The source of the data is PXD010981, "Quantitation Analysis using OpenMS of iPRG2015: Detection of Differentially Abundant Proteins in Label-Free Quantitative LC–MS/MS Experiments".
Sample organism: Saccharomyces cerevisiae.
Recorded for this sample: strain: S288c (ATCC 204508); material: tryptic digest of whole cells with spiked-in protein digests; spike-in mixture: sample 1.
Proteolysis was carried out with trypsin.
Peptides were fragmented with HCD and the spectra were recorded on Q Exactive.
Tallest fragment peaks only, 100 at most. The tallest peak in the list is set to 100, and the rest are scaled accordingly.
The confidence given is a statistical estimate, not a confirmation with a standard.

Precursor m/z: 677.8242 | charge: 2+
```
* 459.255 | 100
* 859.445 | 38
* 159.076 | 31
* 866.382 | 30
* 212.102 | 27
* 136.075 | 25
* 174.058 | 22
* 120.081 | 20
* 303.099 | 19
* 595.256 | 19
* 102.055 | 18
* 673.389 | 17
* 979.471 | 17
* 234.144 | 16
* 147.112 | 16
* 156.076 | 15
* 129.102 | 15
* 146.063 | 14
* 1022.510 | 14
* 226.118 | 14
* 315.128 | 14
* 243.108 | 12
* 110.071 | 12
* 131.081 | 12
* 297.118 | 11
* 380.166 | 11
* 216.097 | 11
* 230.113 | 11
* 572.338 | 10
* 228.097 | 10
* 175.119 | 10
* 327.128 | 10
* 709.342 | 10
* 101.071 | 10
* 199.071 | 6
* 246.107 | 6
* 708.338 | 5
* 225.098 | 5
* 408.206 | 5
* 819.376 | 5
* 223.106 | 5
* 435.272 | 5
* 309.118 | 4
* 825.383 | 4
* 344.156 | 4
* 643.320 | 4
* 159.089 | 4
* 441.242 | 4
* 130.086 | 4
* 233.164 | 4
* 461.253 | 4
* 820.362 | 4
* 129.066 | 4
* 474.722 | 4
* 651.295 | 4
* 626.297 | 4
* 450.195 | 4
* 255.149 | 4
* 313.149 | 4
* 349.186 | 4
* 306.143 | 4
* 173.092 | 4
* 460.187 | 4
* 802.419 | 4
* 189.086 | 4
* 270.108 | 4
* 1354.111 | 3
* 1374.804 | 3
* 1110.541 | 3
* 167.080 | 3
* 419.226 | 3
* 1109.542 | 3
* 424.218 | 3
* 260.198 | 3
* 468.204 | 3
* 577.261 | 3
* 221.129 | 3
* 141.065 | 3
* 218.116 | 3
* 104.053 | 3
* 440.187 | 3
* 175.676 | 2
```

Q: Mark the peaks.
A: 147.112: y1 +K, 234.144: y2 +S, 459.255: y4 +PQ, 572.338: y5 +L, 673.389: y6 +T, 802.419: y7 +E, 859.445: y8 +G, 1022.510: y9 +Y, 1109.542: y10 +S, 159.076: b2 +TG, 246.107: b3 +S, 129.102: y1-H2O, 130.086: y1-NH3, 441.242: y4-H2O, 141.065: b2-H2O, 228.097: b3-H2O, 315.128: b4-H2O, 131.081: a2, 218.116: a3, 313.149: int PQS, 101.071: Q immonium, 102.055: E immonium, 136.075: Y immonium, 1110.541: y10 13C

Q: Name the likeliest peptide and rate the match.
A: TGSSYGETLPQSK, 0.99

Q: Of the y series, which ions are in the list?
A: y1, y2, y4, y5, y6, y7, y8, y9 and y10.

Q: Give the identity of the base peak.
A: The peak at m/z 459.255 is y4: the last 4 residues (PQSK), charge 1+.

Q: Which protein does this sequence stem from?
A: Protein kinase-like protein SCY1 (SCY1, P53009), residues 666 to 678.